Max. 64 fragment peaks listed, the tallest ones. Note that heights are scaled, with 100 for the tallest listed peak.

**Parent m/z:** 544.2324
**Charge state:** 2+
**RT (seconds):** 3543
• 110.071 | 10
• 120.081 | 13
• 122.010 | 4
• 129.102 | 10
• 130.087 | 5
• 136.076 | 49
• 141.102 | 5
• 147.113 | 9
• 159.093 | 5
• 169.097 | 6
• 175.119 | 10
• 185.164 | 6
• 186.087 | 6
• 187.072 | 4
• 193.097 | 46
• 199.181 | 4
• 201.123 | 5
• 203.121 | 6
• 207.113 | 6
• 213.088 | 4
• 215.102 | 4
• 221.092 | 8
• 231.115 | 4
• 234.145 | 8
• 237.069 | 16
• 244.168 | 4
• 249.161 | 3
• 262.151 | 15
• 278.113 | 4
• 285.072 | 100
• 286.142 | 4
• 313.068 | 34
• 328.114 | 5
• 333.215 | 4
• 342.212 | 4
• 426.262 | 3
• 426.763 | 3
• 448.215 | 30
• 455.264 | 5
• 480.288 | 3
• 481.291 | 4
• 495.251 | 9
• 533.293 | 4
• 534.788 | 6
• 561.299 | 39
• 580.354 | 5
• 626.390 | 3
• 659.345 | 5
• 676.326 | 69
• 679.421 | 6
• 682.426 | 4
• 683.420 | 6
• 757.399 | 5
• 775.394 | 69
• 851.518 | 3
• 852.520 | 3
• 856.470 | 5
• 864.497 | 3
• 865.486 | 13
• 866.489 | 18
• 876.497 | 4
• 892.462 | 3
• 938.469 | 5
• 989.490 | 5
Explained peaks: 175.119 y1 | 262.151 y2 | 448.215 y4 | 561.299 y5 | 676.326 y6 | 775.394 y7 | 313.068 b2 | 122.010 a1 | 285.072 a2 | 187.072 internal-GE | 215.102 internal-VD | 286.142 internal-DLG | 136.076 imm. Y
Suggested sequence: C[Methylthio]YVDLGESR
Confidence in the match: almost certain
Modified residues: methylthio (MMTS) blocking on C1 | Molecular formula: C44H70N12O16S2 | Calculated mass: 1086.4474 Da | Error: +2.6 ppm | Explained intensity: 56% | Backbone bonds with an ion: 6 of 8 | Order not shown by the fragments: C1-Y2, G6-E7

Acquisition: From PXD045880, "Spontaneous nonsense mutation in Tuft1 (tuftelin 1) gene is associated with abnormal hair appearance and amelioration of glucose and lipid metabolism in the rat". The sample was taken from Rattus norvegicus. Conditions of this sample: strain: BXH6 recombinant inbred; material: liver; genotype: Tuft1 nonsense mutant. The protein sample was treated with trypsin for digestion. The mass spectrometer used was Orbitrap Exploris 480, with HCD as the fragmentation method.